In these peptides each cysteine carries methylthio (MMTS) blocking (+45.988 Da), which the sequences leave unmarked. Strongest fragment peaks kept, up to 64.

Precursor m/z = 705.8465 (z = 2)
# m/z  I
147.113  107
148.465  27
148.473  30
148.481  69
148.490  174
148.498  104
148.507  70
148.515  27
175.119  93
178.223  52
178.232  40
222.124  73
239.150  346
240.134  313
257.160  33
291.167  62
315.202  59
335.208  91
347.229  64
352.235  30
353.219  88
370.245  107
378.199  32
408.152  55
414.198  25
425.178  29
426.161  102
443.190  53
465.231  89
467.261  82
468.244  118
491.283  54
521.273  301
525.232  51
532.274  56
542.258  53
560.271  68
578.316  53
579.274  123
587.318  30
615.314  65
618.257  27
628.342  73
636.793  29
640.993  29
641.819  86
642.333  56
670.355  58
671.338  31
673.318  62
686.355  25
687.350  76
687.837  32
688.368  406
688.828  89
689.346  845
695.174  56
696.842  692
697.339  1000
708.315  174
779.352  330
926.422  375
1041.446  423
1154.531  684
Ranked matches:
* QKLDFAENSSGSK (99%)
Modifications: none | Formula: C59H95N17O23 | Intensity explained: 59% | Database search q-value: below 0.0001 | Organism: Mus musculus | Measured neutral mass: 1409.678 Da | Order taken from the database: G11-S12
Peak identities: 147.113 y1+; 239.150 b2-H2O+; 240.134 b2-NH3+; 257.160 b2+; 291.167 y3+; 352.235 b3-H2O+; 353.219 b3-NH3+; 370.245 b3+; 378.199 y4+; 465.231 y5+; 467.261 b4-H2O+; 468.244 b4-NH3+; 579.274 y6+; 615.314 b5-NH3+; 641.819 y12++; 686.355 b6-NH3+; 696.842 parent-H2O++; 697.339 parent-NH3++; 708.315 y7+; 779.352 y8+; 926.422 y9+; 1041.446 y10+; 1154.531 y11+

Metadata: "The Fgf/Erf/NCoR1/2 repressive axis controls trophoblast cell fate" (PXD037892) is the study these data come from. The sample was obtained from Mus musculus. Conditions of this sample: strain: TSGFP trophoblast stem cell line; material: trophoblast stem cells; genotype: Tbl1x-3xFlag overexpression; treatment: PD0325901; dose: 3 µM; extract: anti-FLAG co-immunoprecipitation of nuclear extract, on-bead digest; method: Orbitrap Fusion Lumos. The protein sample was treated with trypsin for digestion. The data were collected using HCD fragmentation.